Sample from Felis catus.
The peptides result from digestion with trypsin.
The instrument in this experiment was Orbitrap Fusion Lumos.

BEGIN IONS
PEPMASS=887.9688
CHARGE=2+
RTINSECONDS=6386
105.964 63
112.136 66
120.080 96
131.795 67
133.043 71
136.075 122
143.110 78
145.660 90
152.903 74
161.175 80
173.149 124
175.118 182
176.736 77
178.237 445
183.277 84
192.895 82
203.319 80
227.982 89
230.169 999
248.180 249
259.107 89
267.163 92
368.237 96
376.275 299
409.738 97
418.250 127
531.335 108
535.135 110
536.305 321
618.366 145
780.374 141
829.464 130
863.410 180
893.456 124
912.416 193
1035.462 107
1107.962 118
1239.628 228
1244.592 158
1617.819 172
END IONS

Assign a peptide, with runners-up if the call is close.
[+229.1629]-STLSTYLEDC[+57.0215]K[+229.1629]
Certainty: near certain

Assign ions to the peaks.
133.043 imm C(cam); 136.075 imm Y; 230.169 whole tag; 376.275 y1; 418.250 b2; 531.335 b3; 536.305 y2; 618.366 b4; 780.374 y4; 893.456 y5; 1239.628 b9; 1244.592 y8

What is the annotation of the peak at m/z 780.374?
Peak at m/z 780.374, assigned y4: the last 4 residues (EDCK), charge 1+.